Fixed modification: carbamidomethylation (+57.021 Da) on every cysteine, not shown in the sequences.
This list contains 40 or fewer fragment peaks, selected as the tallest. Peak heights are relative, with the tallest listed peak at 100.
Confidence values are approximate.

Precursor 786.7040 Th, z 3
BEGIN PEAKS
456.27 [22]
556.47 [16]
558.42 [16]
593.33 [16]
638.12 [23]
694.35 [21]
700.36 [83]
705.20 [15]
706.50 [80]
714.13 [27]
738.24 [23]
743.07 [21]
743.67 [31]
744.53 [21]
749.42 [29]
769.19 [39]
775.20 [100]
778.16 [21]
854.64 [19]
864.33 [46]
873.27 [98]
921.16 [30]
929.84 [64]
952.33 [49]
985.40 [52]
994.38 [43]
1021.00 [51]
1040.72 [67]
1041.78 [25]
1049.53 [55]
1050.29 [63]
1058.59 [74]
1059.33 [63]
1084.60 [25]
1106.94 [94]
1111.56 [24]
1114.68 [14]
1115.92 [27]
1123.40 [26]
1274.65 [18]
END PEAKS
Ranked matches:
* IEEELGDKAVYAGENFHHGDK - 0.99
Calculated mass: 2357.0924 Da | Precursor mass error: -0.9 ppm | Matched intensity: 44% | Bonds covered: 12 of 20 | Protein's organism: Saccharomyces cerevisiae | Precursor neutral mass: 2357.090 Da | Order taken from the database: G6-A9, A12-E14, N15-F16, H18-D20
Peak labels:
| m/z | ion |
|---|---|
| 456.27 | y4 |
| 593.33 | y5 |
| 854.64 | y7 |
| 1111.56 | y10 |
| 556.47 | y10++ |
| 1274.65 | y11 |
| 638.12 | y11++ |
| 873.27 | y16++ |
| 929.84 | y17++ |
| 994.38 | y18++ |
| 1058.59 | y19++ |
| 1123.40 | y20++ |
| 749.42 | y20+++ |
| 985.40 | b9 |
| 1084.60 | b10 |
| 952.33 | b17++ |
| 1106.94 | b20++ |
| 738.24 | b20+++ |

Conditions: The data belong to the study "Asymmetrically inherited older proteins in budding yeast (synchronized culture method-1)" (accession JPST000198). Source organism: Saccharomyces cerevisiae. Experimental condition: material: daughter cells; treatment: alpha-factor synchronization; time: one cell cycle after G1 release; fraction: fraction 5. Proteolytic enzyme: trypsin. The experiment used LTQ Orbitrap as its mass spectrometer. The fragment scans are low resolution (about ±0.5 m/z).